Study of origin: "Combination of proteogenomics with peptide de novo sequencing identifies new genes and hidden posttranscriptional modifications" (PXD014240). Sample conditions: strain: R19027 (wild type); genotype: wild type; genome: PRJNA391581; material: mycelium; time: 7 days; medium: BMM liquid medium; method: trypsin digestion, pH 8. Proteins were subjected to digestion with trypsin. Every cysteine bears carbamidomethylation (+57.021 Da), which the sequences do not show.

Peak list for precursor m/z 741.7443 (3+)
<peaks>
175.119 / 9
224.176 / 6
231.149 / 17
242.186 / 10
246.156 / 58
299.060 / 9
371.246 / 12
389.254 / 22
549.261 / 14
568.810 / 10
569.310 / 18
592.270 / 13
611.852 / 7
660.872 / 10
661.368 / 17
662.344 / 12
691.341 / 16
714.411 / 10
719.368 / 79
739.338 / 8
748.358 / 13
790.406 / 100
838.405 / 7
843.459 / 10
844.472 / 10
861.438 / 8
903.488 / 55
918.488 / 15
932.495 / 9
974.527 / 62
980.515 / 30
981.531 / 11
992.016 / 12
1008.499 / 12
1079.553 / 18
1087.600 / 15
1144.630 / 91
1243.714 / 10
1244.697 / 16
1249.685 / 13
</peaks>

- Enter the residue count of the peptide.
  A total of 21 residues.

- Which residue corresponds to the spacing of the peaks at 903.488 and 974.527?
  Between the peaks lies a gap of 71.039, matching alanine (A), for which the residue mass is 71.037.

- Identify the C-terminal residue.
  Arginine, written R.

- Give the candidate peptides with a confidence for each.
    KLFPIDEHVGIAIAGLTSDAR, 0.99

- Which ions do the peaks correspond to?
    175.119 y1+
  224.176 b2-H2O+
  242.186 b2+
  246.156 y2+
  371.246 b3-H2O+
  389.254 b3+
  549.261 y5+
  568.810 b10++
  592.270 int PIDEH
  660.872 b12++
  662.344 y6+
  691.341 int PIDEHV
  714.411 b6+
  719.368 y7+
  790.406 y8+
  843.459 b7+
  903.488 y9+
  974.527 y10+
  980.515 b8+
  1087.600 y11+
  1144.630 y12+
  1243.714 y13+
  1249.685 b11+